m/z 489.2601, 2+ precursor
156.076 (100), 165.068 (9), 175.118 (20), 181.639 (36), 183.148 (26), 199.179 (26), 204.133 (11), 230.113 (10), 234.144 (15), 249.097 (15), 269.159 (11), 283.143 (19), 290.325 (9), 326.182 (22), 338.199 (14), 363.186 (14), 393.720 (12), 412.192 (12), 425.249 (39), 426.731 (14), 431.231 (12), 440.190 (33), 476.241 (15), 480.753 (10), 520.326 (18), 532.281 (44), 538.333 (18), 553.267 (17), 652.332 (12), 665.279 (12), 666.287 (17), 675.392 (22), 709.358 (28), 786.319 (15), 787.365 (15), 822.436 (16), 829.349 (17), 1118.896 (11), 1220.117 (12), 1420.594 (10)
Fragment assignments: y1 156.076, y4 425.249, b4 440.190, b7 709.358, y3 326.182, y6 675.392, y5 538.333, b5 553.267, b8 822.436, y6 2+ 338.199, y7-NH3 2+ 393.720, b6 652.332, a4 412.192, y2 269.159, p-NH3 2+ 480.753
Plausible peptides:
  SSQHIVGIH (prob. 99%)
Modifications: none; Cleavages seen: 6 of 8; Peptide ends: one end was not made by the enzyme; Order not fixed by the main ion series: S1-Q3

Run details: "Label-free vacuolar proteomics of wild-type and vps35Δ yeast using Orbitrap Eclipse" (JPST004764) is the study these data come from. Organism: Saccharomyces cerevisiae. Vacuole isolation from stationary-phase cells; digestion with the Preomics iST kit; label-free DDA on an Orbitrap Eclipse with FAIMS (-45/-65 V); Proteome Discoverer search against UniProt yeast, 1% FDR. Sample details: strain: BY4741; material: isolated vacuoles; genotype: vps35 deletion; time: stationary phase. enzyme=trypsin. Spectra from Orbitrap Eclipse, fragmentation method HCD.